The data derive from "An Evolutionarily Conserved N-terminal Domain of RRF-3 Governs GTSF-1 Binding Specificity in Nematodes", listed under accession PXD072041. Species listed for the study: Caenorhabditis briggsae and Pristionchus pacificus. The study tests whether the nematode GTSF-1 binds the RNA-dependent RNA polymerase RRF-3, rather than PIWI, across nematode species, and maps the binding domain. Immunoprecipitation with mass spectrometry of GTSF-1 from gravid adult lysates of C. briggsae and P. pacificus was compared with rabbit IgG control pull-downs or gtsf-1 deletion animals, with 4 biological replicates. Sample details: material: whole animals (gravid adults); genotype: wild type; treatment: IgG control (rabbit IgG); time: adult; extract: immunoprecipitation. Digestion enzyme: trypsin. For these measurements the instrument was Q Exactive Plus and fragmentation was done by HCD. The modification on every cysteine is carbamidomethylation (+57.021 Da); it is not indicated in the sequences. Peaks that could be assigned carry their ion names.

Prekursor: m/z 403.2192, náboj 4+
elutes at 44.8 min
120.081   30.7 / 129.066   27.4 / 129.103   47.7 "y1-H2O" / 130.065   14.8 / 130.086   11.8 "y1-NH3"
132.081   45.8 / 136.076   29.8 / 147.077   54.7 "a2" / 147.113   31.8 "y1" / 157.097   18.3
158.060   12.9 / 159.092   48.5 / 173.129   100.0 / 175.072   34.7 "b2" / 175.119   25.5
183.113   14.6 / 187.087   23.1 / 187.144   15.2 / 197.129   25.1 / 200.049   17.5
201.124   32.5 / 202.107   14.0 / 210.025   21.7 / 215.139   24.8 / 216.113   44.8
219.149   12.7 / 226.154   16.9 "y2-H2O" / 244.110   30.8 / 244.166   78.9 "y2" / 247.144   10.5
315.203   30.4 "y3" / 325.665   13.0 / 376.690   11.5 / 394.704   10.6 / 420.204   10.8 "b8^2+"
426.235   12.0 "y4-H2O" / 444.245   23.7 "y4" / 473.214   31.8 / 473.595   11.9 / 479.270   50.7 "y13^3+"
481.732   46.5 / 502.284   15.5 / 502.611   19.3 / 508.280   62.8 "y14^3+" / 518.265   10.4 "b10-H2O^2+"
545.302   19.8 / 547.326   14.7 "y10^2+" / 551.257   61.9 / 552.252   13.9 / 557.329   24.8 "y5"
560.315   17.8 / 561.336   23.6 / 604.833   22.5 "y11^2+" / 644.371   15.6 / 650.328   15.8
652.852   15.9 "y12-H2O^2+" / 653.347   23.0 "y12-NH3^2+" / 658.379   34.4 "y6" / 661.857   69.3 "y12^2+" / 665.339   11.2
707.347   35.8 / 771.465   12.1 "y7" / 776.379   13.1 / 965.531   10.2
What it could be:
- SSLNDKGHLTIEAPK, 99%
Monoisotopic mass: 1608.8471 Da
Precursor error: +0.3 ppm
Matched intensity: 40%
Bond coverage: 12 of 14
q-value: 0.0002
Precursor neutral mass: 1608.848 Da
Order not fixed by the main ion series: K6-H8